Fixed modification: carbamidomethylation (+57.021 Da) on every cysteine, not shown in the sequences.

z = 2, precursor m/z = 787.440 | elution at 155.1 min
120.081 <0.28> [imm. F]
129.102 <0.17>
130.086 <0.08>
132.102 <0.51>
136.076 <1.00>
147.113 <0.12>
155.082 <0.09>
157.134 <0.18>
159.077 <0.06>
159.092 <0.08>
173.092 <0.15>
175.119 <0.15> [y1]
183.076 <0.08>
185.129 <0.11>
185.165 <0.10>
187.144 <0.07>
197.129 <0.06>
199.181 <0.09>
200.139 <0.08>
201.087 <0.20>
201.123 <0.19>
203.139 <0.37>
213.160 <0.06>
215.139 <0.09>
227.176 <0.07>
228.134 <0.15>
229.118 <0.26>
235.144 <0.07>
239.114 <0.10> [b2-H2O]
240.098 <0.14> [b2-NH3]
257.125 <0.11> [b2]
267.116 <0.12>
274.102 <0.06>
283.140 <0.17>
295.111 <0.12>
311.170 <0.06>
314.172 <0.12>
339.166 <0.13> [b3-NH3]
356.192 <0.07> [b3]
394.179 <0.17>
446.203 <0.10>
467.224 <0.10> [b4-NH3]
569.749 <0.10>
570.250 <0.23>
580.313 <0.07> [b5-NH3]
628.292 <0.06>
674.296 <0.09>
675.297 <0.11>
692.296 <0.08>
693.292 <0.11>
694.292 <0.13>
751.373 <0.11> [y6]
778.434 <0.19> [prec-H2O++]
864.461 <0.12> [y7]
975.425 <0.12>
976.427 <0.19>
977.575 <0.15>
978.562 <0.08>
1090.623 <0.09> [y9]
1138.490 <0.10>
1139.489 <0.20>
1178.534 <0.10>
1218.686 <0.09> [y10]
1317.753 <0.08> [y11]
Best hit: QQVQILLQEFATR 0.99
PTMs: none; Elemental formula: C70H116N20O21; Calculated mass: 1572.8624 Da; Bonds covered: 6 of 12; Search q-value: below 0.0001; Protein match: Dystonin (DST, Q03001); Position in protein: 4666-4678; Protein's organism: Homo sapiens; Observed mass: 1572.865 Da; Stretches of unproven order: Q8-T12

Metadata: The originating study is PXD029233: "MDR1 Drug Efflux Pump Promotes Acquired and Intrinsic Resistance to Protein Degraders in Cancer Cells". The sample was obtained from Homo sapiens. Conditions of this sample: strain: SUM159; material: cancer cells; resistance: MZ1-resistant; extract: total proteome. The protein sample was treated with trypsin for digestion. Tandem mass spectra were obtained by HCD.